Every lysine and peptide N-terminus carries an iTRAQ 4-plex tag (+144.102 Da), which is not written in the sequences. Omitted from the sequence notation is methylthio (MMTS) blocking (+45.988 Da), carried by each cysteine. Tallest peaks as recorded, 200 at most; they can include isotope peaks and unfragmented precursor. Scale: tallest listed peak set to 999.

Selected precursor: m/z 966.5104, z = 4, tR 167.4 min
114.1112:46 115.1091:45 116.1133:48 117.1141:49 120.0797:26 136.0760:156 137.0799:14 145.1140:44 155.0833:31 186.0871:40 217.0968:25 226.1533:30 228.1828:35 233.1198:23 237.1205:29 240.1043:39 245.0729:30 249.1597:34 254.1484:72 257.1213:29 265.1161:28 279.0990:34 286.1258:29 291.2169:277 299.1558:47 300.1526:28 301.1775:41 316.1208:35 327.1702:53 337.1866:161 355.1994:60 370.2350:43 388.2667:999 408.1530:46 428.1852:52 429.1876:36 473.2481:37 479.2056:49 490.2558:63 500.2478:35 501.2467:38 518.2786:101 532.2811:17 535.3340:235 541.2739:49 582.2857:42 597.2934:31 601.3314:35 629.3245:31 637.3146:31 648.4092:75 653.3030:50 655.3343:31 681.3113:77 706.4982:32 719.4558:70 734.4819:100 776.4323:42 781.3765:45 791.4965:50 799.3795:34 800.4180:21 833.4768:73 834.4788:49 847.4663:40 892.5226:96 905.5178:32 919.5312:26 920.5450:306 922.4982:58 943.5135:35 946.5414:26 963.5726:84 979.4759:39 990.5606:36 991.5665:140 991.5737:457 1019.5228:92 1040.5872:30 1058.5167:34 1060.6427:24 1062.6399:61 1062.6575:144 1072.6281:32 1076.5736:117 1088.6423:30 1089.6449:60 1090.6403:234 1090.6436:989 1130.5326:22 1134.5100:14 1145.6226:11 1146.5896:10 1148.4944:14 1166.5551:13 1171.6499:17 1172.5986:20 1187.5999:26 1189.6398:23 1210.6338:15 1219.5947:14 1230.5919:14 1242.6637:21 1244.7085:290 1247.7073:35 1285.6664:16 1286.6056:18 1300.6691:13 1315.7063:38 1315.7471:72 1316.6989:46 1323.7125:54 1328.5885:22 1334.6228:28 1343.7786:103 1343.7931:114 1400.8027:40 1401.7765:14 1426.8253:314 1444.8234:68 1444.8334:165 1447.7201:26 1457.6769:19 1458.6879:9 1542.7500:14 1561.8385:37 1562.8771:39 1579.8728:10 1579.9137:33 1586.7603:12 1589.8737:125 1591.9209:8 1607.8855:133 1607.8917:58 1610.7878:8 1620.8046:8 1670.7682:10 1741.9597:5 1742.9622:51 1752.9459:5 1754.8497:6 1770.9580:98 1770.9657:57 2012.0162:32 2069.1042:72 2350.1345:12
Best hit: LGFKGEAVPGVTYYIQGAYDEAGLGNANALFPK, probability 99%
Chemical formula: C171[13C]9H272N41[15N]3O50
Monoisotopic mass: 3862.0307 Da
Measured neutral mass: 3862.012 Da
Ion assignments: [(388.27, "y2"), (1090.64, "b8"), (991.57, "b7"), (1426.83, "b12-H2O"), (920.55, "b6"), (1244.71, "b10"), (291.22, "y1"), (535.33, "y3"), (1444.83, "b12"), (136.08, "Imm-Y"), (1062.66, "a8"), (1589.87, "b13-H2O"), (1343.79, "b11"), (734.48, "b4"), (648.41, "y4"), (254.15, "internal VPG"), (2069.10, "b17"), (719.46, "y5"), (1607.89, "b13"), (1770.97, "b14"), (1742.96, "a14"), (791.50, "b5"), (117.11, "reporter"), (116.11, "reporter"), (114.11, "reporter"), (115.11, "reporter"), (186.09, "internal QG"), (279.10, "internal YD"), (1072.63, "b8-H2O"), (257.12, "internal QGA"), (237.12, "internal TY-CO"), (265.12, "internal TY"), (300.15, "internal EAV"), (120.08, "Imm-F"), (1171.65, "y10-NH3"), (137.08, "Imm-Y 13C"), (1300.67, "b22-H2O²⁺"), (1752.95, "b14-H2O")]

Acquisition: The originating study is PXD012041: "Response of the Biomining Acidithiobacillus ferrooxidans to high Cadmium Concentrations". Sampled organism(s): Acidithiobacillus ferrooxidans ATCC 53993. Digestion protease: trypsin. Instrument = TripleTOF 5600.